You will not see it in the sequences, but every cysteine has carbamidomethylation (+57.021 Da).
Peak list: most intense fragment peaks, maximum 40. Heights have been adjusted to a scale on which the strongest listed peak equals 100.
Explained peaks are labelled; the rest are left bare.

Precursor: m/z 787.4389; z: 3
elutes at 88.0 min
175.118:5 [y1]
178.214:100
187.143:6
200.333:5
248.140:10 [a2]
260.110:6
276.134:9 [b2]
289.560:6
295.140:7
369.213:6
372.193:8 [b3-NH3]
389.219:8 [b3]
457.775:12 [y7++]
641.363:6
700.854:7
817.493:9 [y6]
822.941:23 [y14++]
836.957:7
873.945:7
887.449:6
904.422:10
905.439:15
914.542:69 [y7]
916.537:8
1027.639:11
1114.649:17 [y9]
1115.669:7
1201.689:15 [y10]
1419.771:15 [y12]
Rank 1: QFILLTPQSMSSLPSSK[GG]LIR
Confidence: near certain
PTMs: a diglycine remnant of ubiquitin on K17
Formula: C105H178N28O31S
Precursor error: +0.6 ppm
Backbone bonds with an ion: 9 of 19
Source protein: Structural maintenance of chromosomes protein 6 (SMC6, Q96SB8)
Protein positions: 1044-1063
Organism: Homo sapiens
Measured neutral mass: 2359.295 Da
Order taken from the database: Q1-F2, L4-T6, P7-Q8, S9-M10, S12-L13, S15-I19

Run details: This one is from Homo sapiens. Conditions of this sample: strain: HEK293T; material: cells; genotype: mysterin RING finger mutant (H4014N) overexpression; extract: K-ε-GG ubiquitin remnant peptide enrichment. Peptides were generated by digestion with trypsin. Mass spectrometer Orbitrap Fusion Lumos, fragmentation HCD.